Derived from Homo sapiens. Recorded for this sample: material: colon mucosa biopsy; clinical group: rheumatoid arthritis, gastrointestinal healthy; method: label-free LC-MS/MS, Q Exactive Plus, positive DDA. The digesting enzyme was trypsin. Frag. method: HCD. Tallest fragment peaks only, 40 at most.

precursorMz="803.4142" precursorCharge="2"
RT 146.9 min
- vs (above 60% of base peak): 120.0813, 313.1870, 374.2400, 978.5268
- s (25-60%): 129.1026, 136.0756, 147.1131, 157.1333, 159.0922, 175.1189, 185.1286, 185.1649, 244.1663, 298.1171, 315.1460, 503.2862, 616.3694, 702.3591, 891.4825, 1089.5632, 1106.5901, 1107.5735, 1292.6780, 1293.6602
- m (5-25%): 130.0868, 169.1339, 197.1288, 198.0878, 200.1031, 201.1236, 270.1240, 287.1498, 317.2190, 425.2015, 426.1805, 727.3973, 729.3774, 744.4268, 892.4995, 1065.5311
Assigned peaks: 147.1131: y1 +K, 317.2190: y3 +GL, 374.2400: y4 +G, 503.2862: y5 +E, 616.3694: y6 +L, 744.4268: y7 +Q, 978.5268: y9 +SF, 1107.5735: y10 +Q[Deamidated], 1293.6602: y11 +W, 185.1286: b2 +IA, 313.1870: b3 +Q, 129.1026: y1-H2O, 130.0868: y1-NH3, 727.3973: y7-NH3, 1089.5632: y10-H2O, 702.3591: y12-H2O++, 157.1333: a2, 200.1031: int. AQ, 287.1498: int. QW-CO, 315.1460: int. QW, 120.0813: F immonium, 159.0922: W immonium
Top candidate: IAQWQ[Deamidated]SFQLEGGLK
Confidence: 45%
Alternatives: IAQWQSFQLEGGLK at M+1, 45%
Species: Homo sapiens; Observed mass: 1604.814 Da